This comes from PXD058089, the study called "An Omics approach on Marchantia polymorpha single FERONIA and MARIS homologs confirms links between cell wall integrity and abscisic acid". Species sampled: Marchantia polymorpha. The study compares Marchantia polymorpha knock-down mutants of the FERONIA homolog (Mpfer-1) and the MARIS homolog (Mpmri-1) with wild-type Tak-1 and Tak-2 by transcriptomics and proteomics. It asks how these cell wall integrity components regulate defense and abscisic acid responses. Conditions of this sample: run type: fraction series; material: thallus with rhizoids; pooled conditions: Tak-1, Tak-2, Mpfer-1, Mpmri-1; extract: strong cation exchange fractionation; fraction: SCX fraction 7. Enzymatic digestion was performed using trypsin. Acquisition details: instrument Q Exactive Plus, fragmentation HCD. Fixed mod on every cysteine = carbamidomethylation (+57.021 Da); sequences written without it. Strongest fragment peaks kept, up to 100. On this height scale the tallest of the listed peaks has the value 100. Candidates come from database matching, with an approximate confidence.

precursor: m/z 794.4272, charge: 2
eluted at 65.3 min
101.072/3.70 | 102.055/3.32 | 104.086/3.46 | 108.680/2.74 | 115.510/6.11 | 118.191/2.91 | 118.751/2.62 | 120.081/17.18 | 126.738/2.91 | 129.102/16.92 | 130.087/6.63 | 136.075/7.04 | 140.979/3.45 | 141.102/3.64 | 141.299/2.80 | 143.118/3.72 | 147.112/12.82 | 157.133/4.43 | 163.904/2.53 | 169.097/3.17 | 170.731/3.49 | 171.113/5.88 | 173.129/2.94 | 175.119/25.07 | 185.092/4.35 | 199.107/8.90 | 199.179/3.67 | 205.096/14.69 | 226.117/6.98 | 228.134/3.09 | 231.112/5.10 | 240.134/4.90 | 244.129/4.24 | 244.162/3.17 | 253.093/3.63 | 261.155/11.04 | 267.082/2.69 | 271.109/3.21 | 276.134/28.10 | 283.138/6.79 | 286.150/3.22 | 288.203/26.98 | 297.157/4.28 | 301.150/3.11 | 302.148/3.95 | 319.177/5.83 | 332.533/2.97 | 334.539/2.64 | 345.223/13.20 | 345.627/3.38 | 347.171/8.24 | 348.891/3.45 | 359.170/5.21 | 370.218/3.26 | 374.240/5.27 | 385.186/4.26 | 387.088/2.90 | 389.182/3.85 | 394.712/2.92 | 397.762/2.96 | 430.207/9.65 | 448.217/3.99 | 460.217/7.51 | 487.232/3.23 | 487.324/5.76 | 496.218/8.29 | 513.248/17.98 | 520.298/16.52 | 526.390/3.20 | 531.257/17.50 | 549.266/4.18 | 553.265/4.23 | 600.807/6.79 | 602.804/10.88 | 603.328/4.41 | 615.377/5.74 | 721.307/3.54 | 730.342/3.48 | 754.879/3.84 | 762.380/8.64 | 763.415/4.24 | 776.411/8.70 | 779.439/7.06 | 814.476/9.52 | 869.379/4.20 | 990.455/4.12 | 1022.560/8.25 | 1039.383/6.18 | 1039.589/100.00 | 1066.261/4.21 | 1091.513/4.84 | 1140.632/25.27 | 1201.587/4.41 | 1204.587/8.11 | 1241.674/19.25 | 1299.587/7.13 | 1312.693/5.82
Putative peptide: FGAATTPQAQQLLNK
Confidence: firm, 99%
PTMs: none
Elemental formula: C70H114N20O22
Error: -1.1 ppm
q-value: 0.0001
Interpreted peaks:
1039.589  y9+
276.134  b3+
1140.632  y10+
1241.674  y11+
531.257  b6-H2O+
120.081  imm F
129.102  y1-H2O+
520.298  y9++
205.096  b2+
147.112  y1+
261.155  y2+
430.207  b5-H2O+
814.476  y7+
199.107  internal-TP
1022.560  y9-NH3+
347.171  b4+
226.117  internal-PQ
130.087  y1-NH3+
171.113  internal-TP-CO
319.177  a4+
487.324  y4+
615.377  y5+
374.240  y3+
297.157  internal-PQA
244.129  y2-NH3+
549.266  b6+
448.217  b5+
101.072  imm Q
301.150  internal-GAAT
228.134  internal-LN